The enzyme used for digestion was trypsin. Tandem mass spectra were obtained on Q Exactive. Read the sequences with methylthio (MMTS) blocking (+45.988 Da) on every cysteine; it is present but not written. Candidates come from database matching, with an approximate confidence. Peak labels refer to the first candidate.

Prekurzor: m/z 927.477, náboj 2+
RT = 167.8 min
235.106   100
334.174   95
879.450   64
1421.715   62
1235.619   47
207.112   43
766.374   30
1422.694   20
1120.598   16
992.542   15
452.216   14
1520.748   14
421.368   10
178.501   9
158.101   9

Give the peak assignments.
a2 at 207.112 | b2 at 235.106 | b3 at 334.174 | y4 at 452.216 | y7 at 766.374 | y8 at 879.450 | y9 at 992.542 | y10 at 1120.598 | y11 at 1235.619 | y12 at 1421.715 | y13 at 1520.748

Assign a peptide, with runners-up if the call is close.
{"SFVVWDQIINSISSMK": 0.99}

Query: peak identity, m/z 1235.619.
The annotation at m/z 1235.619 is y11, which stands for the last 11 residues (DQIINSISSMK), charge 1+.

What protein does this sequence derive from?
Aminopeptidase 2, mitochondrial (APE2, P32454), residues 682 to 697.